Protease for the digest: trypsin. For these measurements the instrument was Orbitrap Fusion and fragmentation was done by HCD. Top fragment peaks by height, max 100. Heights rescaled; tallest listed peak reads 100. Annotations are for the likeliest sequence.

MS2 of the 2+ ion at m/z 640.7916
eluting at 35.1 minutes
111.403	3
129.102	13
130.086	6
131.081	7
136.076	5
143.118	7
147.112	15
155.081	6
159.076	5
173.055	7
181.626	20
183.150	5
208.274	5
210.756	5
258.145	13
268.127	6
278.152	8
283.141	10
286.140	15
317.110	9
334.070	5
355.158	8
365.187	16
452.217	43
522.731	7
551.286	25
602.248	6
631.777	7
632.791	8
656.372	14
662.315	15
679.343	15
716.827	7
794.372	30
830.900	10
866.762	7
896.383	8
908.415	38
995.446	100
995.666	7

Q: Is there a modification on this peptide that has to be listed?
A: Negative.

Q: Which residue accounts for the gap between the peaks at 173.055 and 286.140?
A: Between the peaks lies a gap of 113.085, matching leucine or isoleucine (L/I), for which the residue mass is 113.084.

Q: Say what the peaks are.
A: 147.112 = y1 +K, 278.152 = y2 +M, 365.187 = y3 +S, 452.217 = y4 +S, 551.286 = y5 +V, 679.343 = y6 +Q, 794.372 = y7 +D, 908.415 = y8 +N, 995.446 = y9 +S, 173.055 = b2 +DG, 286.140 = b3 +L, 602.248 = b6 +SND, 129.102 = y1-18, 130.086 = y1-17, 662.315 = y6-17, 268.127 = b3-18, 355.158 = b4-18, 258.145 = a3, 317.110 = int(SND)

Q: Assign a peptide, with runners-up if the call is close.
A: {"DGLSNDQVSSMK": "almost certain"}

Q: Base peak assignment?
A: For m/z 995.446, the assignment is y9: the last 9 residues (SNDQVSSMK), charge 1+.

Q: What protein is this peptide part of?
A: Probable calcium-binding protein CML14 (CML14, Q8VZ50), residues 4 to 15 (other genes whose proteins hold it: 1).

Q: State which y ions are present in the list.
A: y1, y2, y3, y4, y5, y6, y7, y8 and y9.